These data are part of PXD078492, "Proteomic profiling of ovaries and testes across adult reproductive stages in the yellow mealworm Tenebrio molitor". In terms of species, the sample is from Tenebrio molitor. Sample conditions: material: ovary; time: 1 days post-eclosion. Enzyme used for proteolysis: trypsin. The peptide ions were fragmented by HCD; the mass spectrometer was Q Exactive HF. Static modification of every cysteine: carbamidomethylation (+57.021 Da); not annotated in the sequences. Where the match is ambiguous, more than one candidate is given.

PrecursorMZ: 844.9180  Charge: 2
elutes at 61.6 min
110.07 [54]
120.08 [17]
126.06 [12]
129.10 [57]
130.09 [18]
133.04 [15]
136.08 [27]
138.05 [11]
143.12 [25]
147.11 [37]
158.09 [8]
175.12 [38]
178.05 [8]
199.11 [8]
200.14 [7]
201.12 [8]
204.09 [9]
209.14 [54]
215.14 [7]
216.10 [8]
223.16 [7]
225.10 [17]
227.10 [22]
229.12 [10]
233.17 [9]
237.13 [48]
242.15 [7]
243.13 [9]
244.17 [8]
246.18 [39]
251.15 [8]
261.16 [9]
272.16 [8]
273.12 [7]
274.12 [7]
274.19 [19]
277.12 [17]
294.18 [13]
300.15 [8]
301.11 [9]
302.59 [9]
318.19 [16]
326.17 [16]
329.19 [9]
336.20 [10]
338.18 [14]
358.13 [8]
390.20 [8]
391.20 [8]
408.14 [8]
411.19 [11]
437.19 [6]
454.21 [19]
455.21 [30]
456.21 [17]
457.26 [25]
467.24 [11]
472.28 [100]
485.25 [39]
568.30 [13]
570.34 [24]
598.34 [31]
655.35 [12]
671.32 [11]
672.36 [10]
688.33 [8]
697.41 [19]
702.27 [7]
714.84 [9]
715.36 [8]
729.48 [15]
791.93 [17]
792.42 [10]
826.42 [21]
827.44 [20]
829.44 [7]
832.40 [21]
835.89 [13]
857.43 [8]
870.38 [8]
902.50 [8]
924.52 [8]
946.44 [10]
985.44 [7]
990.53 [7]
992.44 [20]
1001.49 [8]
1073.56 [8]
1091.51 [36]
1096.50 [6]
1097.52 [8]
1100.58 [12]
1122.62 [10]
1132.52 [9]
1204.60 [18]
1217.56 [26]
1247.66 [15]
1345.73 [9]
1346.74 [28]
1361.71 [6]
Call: LFSHIVCGSTDPEVK
Estimated probability: 99%
Mods: only the fixed ones
Chemical formula: C74H117N19O24S
Precursor mass error: -1.5 ppm
Explained intensity: 42%
Bond coverage: 10 of 14
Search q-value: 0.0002
Organism: Tenebrio molitor
Neutral mass: 1687.821 Da
Order not shown by the fragments: L1-F2, G8-S9, T10-D11, P12-E13
Identified fragments: Imm-H 110.07 | Imm-F 120.08 | y1-H2O 129.10 | y1-NH3 130.09 | Imm-C(cam) 133.04 | y1 147.11 | a2 233.17 | y2 246.18 | b2 261.16 | internal SHI 338.18 | a4 457.26 | b4-H2O 467.24 | y4 472.28 | b4 485.25 | a5 570.34 | b5 598.34 | y12^2 671.32 | b6 697.41 | y13^2 714.84 | a7 829.44 | y8 832.40 | b7 857.43 | y9 992.44 | b9 1001.49 | y10 1091.51 | y11 1204.60 | b11 1217.56